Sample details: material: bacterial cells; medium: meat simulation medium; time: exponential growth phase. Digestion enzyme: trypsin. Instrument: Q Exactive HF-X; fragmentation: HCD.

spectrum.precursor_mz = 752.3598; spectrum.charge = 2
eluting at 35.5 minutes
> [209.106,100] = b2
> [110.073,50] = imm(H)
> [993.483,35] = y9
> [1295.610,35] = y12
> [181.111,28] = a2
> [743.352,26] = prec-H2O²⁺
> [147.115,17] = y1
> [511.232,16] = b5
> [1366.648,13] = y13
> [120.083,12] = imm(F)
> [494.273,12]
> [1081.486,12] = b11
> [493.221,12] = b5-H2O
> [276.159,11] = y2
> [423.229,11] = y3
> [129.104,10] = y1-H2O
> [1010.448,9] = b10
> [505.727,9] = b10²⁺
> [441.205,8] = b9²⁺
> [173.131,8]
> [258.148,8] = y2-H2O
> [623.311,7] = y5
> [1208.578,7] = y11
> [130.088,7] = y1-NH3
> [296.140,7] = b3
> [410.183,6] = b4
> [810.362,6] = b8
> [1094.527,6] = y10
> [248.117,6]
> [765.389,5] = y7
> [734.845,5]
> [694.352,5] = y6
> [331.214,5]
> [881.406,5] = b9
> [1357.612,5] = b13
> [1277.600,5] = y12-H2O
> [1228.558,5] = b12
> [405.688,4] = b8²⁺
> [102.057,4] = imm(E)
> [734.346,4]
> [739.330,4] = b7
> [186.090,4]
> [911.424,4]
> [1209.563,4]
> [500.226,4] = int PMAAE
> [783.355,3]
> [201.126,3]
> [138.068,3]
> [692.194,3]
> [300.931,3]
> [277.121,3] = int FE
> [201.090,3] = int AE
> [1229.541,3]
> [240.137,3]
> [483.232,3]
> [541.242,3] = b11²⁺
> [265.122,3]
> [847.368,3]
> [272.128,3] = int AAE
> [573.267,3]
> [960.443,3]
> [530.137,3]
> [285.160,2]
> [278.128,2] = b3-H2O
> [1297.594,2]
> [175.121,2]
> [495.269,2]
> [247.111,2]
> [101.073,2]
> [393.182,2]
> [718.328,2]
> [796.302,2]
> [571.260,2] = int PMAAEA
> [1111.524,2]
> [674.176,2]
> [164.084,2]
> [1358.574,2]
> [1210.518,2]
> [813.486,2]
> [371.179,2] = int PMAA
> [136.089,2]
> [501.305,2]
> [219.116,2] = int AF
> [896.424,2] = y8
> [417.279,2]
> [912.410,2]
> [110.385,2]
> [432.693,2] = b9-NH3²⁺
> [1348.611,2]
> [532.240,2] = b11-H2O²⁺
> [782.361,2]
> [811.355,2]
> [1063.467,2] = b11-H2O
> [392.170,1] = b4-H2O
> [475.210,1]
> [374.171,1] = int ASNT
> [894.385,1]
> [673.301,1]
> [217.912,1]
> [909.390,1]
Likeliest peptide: HASNTPMAAEAFEK
ID confidence: 99%
Calculated mass: 1502.6824 Da
Precursor error: +15.1 ppm
Matched intensity: 79%
Residues whose order the peaks leave open: none